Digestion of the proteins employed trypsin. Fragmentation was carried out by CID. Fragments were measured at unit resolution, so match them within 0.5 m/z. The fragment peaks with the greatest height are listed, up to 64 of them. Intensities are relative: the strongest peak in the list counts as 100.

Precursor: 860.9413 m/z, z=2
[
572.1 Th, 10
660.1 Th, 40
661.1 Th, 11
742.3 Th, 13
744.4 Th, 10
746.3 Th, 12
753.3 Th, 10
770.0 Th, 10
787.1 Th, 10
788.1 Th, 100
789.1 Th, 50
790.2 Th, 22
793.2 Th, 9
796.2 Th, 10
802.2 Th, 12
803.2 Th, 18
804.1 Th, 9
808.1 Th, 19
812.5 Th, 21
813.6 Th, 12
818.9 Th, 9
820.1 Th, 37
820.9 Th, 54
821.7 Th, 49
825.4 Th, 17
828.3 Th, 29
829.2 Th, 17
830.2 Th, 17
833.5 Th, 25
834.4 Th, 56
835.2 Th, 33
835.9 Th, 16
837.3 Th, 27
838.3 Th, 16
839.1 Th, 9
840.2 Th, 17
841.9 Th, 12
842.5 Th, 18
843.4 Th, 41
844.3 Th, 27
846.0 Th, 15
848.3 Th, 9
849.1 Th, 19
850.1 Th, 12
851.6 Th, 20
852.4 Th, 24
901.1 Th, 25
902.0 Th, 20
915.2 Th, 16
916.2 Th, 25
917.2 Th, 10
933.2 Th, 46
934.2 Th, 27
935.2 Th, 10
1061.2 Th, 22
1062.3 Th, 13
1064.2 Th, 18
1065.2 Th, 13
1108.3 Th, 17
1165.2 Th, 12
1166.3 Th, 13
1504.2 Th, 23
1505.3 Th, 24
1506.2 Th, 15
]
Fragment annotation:
m/z 660.1: y5
m/z 788.1: y6 +K
m/z 901.1: y7 +I
m/z 1064.2: y8 +Y
m/z 1165.2: y9 +T
m/z 820.1: b8
m/z 933.2: b9 +I
m/z 1061.2: b10 +K
m/z 770.0: y6-H2O
m/z 802.2: b8-H2O
m/z 803.2: b8-NH3
m/z 915.2: b9-H2O
m/z 916.2: b9-NH3
m/z 851.6: precursor-H2O²⁺
m/z 661.1: y5 isotope
m/z 789.1: y6 isotope
m/z 804.1: b8-NH3 isotope
m/z 917.2: b9-NH3 isotope
m/z 934.2: b9 isotope
m/z 1062.3: b10 isotope
m/z 1065.2: y8 isotope
Best hit: LAVSNATYIKPWC(cam)PT [confident, 98%]
Modified residues: carbamidomethylation on C13 | Chemical formula: C79H121N19O22S | Explained intensity: 39% | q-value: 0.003 | Measured neutral mass: 1719.868 Da | Order taken from the database: L1-A6, P11-T15